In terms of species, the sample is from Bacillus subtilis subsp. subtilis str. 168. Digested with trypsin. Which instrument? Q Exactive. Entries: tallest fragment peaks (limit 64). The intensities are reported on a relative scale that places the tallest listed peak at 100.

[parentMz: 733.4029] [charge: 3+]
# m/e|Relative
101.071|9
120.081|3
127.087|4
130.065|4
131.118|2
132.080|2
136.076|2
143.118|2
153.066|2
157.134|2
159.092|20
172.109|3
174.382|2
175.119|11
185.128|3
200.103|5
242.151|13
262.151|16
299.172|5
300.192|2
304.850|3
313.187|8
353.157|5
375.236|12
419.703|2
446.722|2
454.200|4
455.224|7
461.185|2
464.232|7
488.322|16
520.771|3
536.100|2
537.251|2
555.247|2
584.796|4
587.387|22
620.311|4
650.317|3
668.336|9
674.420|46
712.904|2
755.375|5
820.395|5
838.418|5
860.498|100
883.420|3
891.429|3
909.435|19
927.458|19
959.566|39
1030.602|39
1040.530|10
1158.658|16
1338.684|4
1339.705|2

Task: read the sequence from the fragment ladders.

Precursor neutral mass is 2197.187 Da (m/z 733.4029, charge state 3+).

y ladder, starting at 19.018 for water plus a proton, read from the C-terminus:
y1 175.119: +156.101 = R
y2 262.151: +87.032 = S
y3 375.236: +113.085 = L/I
y4 488.322: +113.086 = L/I
y5 587.387: +99.065 = V
y6 674.420: +87.033 = S
y7 860.498: +186.078 = W
y8 959.566: +99.068 = V
y9 1030.602: +71.036 = A
y10 1158.658: +128.056 = Q
MH+ minus the last y ion: 1039.54 = an unresolved gap

Stepping through the b ions from the N-terminus, beginning from a proton (1.007):
b ion 353.157: +352.150 = an unresolved gap
b ion 454.200: +101.043 = T
b ion 555.247: +101.047 = T
b ion 668.336: +113.089 = L/I
b ion 755.375: +87.039 = S
b ion 927.458: +172.083 = a gap, perhaps A + T
b ion 1040.530: +113.072 = L/I
b ion 1338.684: +298.154 = an unresolved gap

So far the sequence reads <gap 352.150>TTLS<gap 172.083>LQAVWSVLLSR, with masses in place of the unread parts. I and L are not distinguished.

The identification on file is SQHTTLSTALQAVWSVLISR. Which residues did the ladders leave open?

Gap 352.150 -> SQH (352.150)
Gap 172.083 -> TA (172.085)
The whole peptide comes to 2197.186 Da, against 2197.187 measured.

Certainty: 99%
Matched peaks:
y1: 175.119
y2: 262.151
y3: 375.236
y4: 488.322
y5: 587.387
y6: 674.420
y7: 860.498
y8: 959.566
y9: 1030.602
y10: 1158.658
b3: 353.157
b4: 454.200
b5: 555.247
b6: 668.336
b7: 755.375
b9: 927.458
b9(2+): 464.232
b10: 1040.530
b10(2+): 520.771
b11(2+): 584.796
b12(2+): 620.311
b13: 1338.684
b5-H2O: 537.251
b6-H2O: 650.317
b8-H2O: 838.418
b8-H2O(2+): 419.703
b9-H2O: 909.435
b9-H2O(2+): 455.224
int(AL-CO): 157.134
int(QA-CO): 172.109
int(AL): 185.128
int(QA): 200.103
int(LQ): 242.151
int(QAV): 299.172
int(SVL): 300.192
int(ALQ): 313.187
imm(Q): 101.071
imm(W): 159.092